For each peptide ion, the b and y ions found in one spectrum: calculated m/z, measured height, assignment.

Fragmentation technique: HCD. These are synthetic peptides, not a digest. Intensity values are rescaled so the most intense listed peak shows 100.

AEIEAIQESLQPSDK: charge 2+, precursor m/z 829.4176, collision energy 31
147.113 (6.0) = y1
201.087 (18.0) = b2
262.140 (7.0) = y2
314.171 (15.0) = b3
349.172 (7.0) = y3
443.214 (8.0) = b4
446.225 (100.0) = y4
514.251 (16.0) = b5
516.254 (2.0) = y9^2
574.283 (8.0) = y5
627.335 (5.0) = b6
687.367 (7.0) = y6
755.393 (2.0) = b7
774.399 (18.0) = y7
884.436 (2.0) = b8
903.442 (17.0) = y8
971.468 (3.0) = b9
1031.500 (22.0) = y9
1144.584 (15.0) = y10
1215.622 (13.0) = y11
1344.664 (5.0) = y12

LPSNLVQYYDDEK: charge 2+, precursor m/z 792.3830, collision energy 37
147.113 (30.9) = y1
211.144 (28.9) = b2
276.155 (55.7) = y2
298.176 (9.3) = b3
391.182 (45.4) = y3
412.219 (100.0) = b4
506.209 (48.5) = y4
525.303 (16.5) = b5
624.372 (4.1) = b6
669.273 (60.8) = y5
735.841 (3.1) = y12^2
752.430 (3.1) = b7
832.336 (64.9) = y6
915.493 (2.1) = b8
960.395 (32.0) = y7
1059.463 (46.4) = y8
1172.547 (12.4) = y9
1286.590 (9.3) = y10
1373.622 (19.6) = y11
1470.675 (3.1) = y12

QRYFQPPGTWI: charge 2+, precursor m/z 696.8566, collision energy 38
132.102 (6.0) = y1
285.167 (17.0) = b2
318.181 (16.0) = y2
362.182 (7.0) = b5^2
448.230 (6.0) = b3
538.270 (4.0) = b9^2
573.303 (12.0) = y5
595.299 (31.0) = b4
670.356 (48.0) = y6
723.357 (100.0) = b5
820.410 (5.0) = b6
974.484 (11.0) = b8
1075.532 (15.0) = b9

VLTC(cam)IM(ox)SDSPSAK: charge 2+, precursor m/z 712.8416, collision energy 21
147.113 (4.0) = y1
213.160 (21.0) = b2
218.150 (2.0) = y2
305.182 (2.0) = y3
314.207 (11.0) = b3
402.235 (15.0) = y4
474.238 (6.0) = b4
489.267 (11.0) = y5
556.242 (10.0) = y10^2
587.322 (8.0) = b5
604.294 (4.0) = y6
606.765 (100.0) = y11^2
663.307 (13.0) = y12^2
691.326 (16.0) = y7
734.358 (6.0) = b6
821.390 (1.0) = b7
838.361 (24.0) = y8
936.417 (4.0) = b8
951.445 (12.0) = y9
1023.449 (4.0) = b9
1111.476 (12.0) = y10
1212.524 (20.0) = y11
1278.570 (2.0) = b12

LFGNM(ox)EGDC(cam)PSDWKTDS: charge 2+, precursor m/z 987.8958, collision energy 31
221.077 (4.0) = y2
261.160 (41.0) = b2
318.181 (13.0) = b3
322.124 (8.0) = y3
432.224 (19.0) = b4
450.219 (100.0) = y4
579.260 (12.0) = b5
636.299 (64.0) = y5
708.302 (9.0) = b6
751.326 (17.0) = y6
765.324 (4.0) = b7
772.287 (5.0) = y13^2
838.358 (10.0) = y7
857.820 (3.0) = y15^2
880.351 (16.0) = b8
931.354 (7.0) = y16^2
935.411 (68.0) = y8
1040.381 (8.0) = b9
1095.441 (27.0) = y9
1210.468 (6.0) = y10
1267.490 (26.0) = y11
1339.493 (6.0) = b12
1396.532 (14.0) = y12
1525.572 (3.0) = b13
1543.568 (4.0) = y13
1714.632 (6.0) = y15

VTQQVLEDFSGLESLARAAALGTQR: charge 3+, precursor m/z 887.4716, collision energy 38
175.119 (38.0) = y1
201.123 (11.0) = b2
303.178 (6.0) = y2
329.182 (8.0) = b3
404.225 (2.0) = y3
457.241 (31.0) = b4
461.247 (12.0) = y4
472.275 (3.0) = y9^2
507.794 (4.0) = y10^2
556.309 (7.0) = b5
564.336 (3.0) = y11^2
574.331 (8.0) = y5
607.852 (37.0) = y12^2
645.368 (11.0) = y6
672.373 (7.0) = y13^2
716.405 (11.0) = y7
728.915 (4.0) = y14^2
757.426 (17.0) = y15^2
787.442 (20.0) = y8
800.942 (23.0) = y16^2
874.476 (100.0) = y17^2
931.990 (43.0) = y18^2
996.511 (49.0) = y19^2
1014.580 (1.0) = y10
1044.042 (6.0) = b20^2
1053.053 (82.0) = y20^2
1102.587 (32.0) = y21^2
1166.616 (12.0) = y22^2
1230.646 (1.0) = y23^2

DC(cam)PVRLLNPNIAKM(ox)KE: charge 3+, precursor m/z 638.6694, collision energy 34
148.060 (35.0) = y1
276.065 (100.0) = b2
276.155 (19.0) = y2
311.665 (5.0) = y5^2
314.647 (18.0) = b5^2
371.189 (13.0) = b6^2
373.118 (2.0) = b3
423.191 (36.0) = y3
425.229 (4.0) = y7^2
427.731 (5.0) = b7^2
472.186 (1.0) = b4
473.755 (64.0) = y8^2
484.753 (10.0) = b8^2
530.776 (4.0) = y9^2
533.279 (9.0) = b9^2
551.286 (22.0) = y4
622.323 (51.0) = y5
628.287 (13.0) = b5
646.843 (2.0) = b11^2
721.911 (2.0) = y12^2
735.407 (23.0) = y6
741.371 (20.0) = b6
771.445 (6.0) = y13^2
819.972 (53.0) = y14^2
849.450 (11.0) = y7
854.455 (26.0) = b7
946.503 (16.0) = y8
968.498 (68.0) = b8
1060.546 (2.0) = y9
1179.594 (8.0) = b10

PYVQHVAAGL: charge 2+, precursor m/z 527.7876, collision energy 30
132.102 (28.0) = y1
189.123 (58.0) = y2
260.160 (18.0) = y3
261.123 (40.0) = b2
313.158 (44.0) = b5^2
331.198 (13.0) = y4
360.192 (13.0) = b3
362.692 (65.0) = b6^2
398.211 (100.0) = b7^2
433.730 (62.0) = b8^2
462.240 (29.0) = b9^2
488.250 (8.0) = b4
567.325 (19.0) = y6
625.309 (49.0) = b5
695.383 (6.0) = y7
724.378 (28.0) = b6
794.452 (41.0) = y8
795.415 (37.0) = b7
866.452 (22.0) = b8
923.473 (17.0) = b9
957.515 (33.0) = y9

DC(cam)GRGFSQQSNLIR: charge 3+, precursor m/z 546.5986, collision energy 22
175.119 (4.0) = y1
276.065 (8.0) = b2
288.203 (6.0) = y2
301.685 (2.0) = y5^2
347.142 (2.0) = b6^2
365.714 (5.0) = y6^2
390.658 (4.0) = b7^2
401.287 (5.0) = y3
429.743 (4.0) = y7^2
454.688 (14.0) = b8^2
473.259 (2.0) = y8^2
515.330 (13.0) = y4
518.717 (16.0) = b9^2
546.793 (100.0) = y9^2
562.233 (5.0) = b10^2
602.362 (40.0) = y5
619.254 (2.0) = b11^2
675.796 (2.0) = b12^2
681.865 (22.0) = y12^2
693.277 (10.0) = b6
730.421 (23.0) = y6
780.309 (7.0) = b7
858.479 (2.0) = y7
908.368 (9.0) = b8
945.511 (1.0) = y8

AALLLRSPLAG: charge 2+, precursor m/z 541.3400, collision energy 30
143.081 (28.0) = b2
147.076 (45.0) = y2
256.166 (77.0) = b3
357.213 (8.0) = y4
363.237 (7.0) = b7^2
369.250 (19.0) = b4
411.763 (23.0) = b8^2
444.245 (10.0) = y5
468.305 (10.0) = b9^2
470.303 (6.0) = y9^2
600.346 (33.0) = y6
713.430 (100.0) = y7
725.467 (23.0) = b7
826.515 (82.0) = y8
935.604 (70.0) = b9
939.599 (30.0) = y9

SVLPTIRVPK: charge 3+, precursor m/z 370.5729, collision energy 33
147.113 (19.0) = y1
187.108 (25.0) = b2
244.166 (19.0) = y2
343.234 (3.0) = y3
357.237 (5.0) = y6^2
405.763 (87.0) = y7^2
462.305 (3.0) = y8^2
499.335 (10.0) = y4
612.419 (36.0) = y5
713.467 (100.0) = y6
810.520 (38.0) = y7

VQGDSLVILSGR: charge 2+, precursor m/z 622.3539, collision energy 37
175.119 (15.0) = y1
228.134 (41.0) = b2
232.140 (9.0) = y2
285.156 (6.0) = b3
319.172 (27.0) = y3
400.183 (3.0) = b4
432.257 (41.0) = y4
545.341 (62.0) = y5
600.299 (2.0) = b6
644.409 (51.0) = y6
757.493 (16.0) = y7
844.525 (43.0) = y8
959.552 (12.0) = y9
1016.573 (100.0) = y10
1144.632 (4.0) = y11